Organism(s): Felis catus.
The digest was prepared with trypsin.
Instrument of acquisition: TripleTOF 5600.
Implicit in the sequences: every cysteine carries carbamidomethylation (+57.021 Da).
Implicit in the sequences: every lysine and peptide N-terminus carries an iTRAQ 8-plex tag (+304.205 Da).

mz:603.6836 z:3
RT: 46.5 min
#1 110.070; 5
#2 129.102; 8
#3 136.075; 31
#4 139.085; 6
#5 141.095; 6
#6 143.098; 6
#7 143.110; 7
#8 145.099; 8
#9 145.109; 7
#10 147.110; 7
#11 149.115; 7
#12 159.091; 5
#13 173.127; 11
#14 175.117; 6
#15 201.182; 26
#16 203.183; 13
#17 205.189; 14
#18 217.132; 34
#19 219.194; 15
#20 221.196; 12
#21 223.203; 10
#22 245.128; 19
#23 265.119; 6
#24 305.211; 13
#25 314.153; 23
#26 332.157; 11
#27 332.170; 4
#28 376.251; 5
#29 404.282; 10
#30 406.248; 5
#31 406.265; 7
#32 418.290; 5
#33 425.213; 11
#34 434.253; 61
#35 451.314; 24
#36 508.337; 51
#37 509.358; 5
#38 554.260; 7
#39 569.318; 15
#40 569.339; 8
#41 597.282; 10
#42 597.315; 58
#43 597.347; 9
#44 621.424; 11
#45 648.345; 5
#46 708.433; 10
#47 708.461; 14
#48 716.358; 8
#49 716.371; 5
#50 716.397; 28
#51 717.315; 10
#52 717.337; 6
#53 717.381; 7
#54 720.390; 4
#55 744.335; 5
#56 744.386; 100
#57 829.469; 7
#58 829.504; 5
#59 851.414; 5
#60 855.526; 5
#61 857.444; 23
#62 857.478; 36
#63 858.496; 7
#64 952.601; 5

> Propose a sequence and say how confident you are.
EYFLPFSIGK (confidence 0.99)

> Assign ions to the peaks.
{"136.075": "imm(Y)", "217.132": "internal PF-CO", "245.128": "internal PF", "305.211": "whole tag", "406.265": "a1", "434.253": "b1", "451.314": "y1", "508.337": "y2", "569.318": "a2", "597.315": "b2", "621.424": "y3", "708.461": "y4", "716.397": "a3", "744.386": "b3", "855.526": "y5", "857.478": "b4"}